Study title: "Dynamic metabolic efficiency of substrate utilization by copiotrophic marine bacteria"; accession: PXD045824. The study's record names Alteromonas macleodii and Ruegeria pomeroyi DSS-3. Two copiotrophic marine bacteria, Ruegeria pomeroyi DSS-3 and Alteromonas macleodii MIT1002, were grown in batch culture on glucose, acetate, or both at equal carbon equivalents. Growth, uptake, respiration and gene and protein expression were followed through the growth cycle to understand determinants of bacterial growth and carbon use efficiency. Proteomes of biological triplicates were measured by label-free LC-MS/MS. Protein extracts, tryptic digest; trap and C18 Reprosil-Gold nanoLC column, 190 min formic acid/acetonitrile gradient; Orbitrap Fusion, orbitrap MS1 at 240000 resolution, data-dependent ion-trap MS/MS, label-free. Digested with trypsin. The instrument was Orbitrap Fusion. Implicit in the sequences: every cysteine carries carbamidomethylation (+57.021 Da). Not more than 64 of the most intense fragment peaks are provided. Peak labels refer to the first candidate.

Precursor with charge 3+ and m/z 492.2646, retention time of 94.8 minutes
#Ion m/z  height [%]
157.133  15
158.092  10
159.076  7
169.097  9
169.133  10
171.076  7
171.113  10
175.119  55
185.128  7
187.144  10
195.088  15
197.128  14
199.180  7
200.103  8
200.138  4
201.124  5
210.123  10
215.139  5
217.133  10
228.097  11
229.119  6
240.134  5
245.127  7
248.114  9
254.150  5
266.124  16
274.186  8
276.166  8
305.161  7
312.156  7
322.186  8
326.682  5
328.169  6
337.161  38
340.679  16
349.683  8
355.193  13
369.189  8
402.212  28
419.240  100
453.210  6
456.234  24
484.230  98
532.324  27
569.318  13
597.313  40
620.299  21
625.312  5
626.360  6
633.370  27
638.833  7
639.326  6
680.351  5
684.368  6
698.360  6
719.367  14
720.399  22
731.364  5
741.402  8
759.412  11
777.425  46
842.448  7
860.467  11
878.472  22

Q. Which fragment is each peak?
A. y1 +R at 175.119, y2 +F at 322.186, y3 +P at 419.240, y3²⁺ at 210.123, y4 +L at 532.324, y5 +T at 633.370, y6 +S at 720.399, y7 +G at 777.425, y8 +T at 878.472, b2 +HG at 195.088, b3 +A at 266.124, b4 +A at 337.161, b5 +F at 484.230, b6 +L at 597.313, b7 +T at 698.360, b7²⁺ at 349.683, y1-NH3 at 158.092, y2-NH3 at 305.161, y3-NH3 at 402.212, y7-H2O at 759.412, y8-H2O at 860.467, b3-H2O at 248.114, b7-H2O at 680.351, b7-H2O²⁺ at 340.679, b8-H2O²⁺ at 369.189, a5 at 456.234, a6 at 569.318, internal-TG at 159.076, internal-LT-CO at 187.144, internal-LT-H2O at 197.128, internal-GAA at 200.103, internal-LT at 215.139, internal-PF-CO at 217.133, internal-PF at 245.127

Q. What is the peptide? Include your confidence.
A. HGAAFLTGSTLPFR
Reliability: confident, 99%

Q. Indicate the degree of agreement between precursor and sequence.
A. Computed m/z 492.2649, giving -0.6 ppm error.

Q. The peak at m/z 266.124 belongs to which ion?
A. You are looking at b3 at m/z 266.124, which corresponds to the first 3 residues (HGA), charge 1+.

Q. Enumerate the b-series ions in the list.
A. b2, b3, b4, b5, b6 and b7.